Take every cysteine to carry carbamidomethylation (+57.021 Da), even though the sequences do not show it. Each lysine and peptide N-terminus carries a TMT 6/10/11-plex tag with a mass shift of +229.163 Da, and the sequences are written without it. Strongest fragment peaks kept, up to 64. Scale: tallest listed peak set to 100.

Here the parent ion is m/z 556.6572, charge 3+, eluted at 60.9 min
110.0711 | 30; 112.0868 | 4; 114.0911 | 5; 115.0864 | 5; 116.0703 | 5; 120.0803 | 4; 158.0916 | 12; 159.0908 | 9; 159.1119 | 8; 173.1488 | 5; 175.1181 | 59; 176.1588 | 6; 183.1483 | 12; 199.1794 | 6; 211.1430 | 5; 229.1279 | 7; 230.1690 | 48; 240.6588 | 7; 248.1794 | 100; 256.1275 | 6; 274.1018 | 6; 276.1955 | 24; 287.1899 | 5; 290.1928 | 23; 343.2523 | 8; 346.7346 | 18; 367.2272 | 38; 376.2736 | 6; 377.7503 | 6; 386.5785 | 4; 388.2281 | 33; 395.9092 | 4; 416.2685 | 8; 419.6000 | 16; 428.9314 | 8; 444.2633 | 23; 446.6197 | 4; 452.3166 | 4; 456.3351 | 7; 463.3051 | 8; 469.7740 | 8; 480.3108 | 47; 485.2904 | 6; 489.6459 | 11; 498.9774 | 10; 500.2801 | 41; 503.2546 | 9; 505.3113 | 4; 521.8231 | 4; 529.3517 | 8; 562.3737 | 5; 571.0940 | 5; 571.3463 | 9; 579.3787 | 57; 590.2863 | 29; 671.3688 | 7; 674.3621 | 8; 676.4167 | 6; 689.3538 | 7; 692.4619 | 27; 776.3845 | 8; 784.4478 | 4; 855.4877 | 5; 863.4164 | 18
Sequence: HLVLLSSVSDAAAR
Certainty: 99%
Runners-up: none in contention
Modifications: only the fixed ones
Chemical formula: C70[13C]4H127N20[15N]O22
Explained intensity: 52%
Cleavages seen: 11 of 13
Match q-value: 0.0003
From protein: Lysosomal alpha-mannosidase (Man2b1, O09159)
Organism: Mus musculus
Precursor neutral mass: 1666.950 Da
What each peak is:
m/z 110.0711: immonium H
m/z 112.0868: immonium R-NH3
m/z 158.0916: y1-NH3
m/z 175.1181: y1
m/z 229.1279: y2-NH3
m/z 230.1690: intact tag
m/z 240.6588: b2²⁺
m/z 274.1018: SDA internal
m/z 290.1928: b3²⁺
m/z 346.7346: b4²⁺
m/z 367.2272: b1
m/z 388.2281: y4
m/z 452.3166: a2
m/z 480.3108: b2
m/z 503.2546: y5
m/z 579.3787: b3
m/z 590.2863: y6
m/z 689.3538: y7
m/z 692.4619: b4
m/z 776.3845: y8
m/z 863.4164: y9

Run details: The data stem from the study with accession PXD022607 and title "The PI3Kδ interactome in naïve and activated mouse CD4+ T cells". The biological source of the sample is Mus musculus. Experimental condition: material: CD4+ T cell blasts; extract: streptavidin affinity purification; mixed: p110δ-AviTag vs control pull-down, unstimulated vs TCR-stimulated. Enzymatic digestion was performed using trypsin. Instrument = Q Exactive Plus; fragmentation = HCD.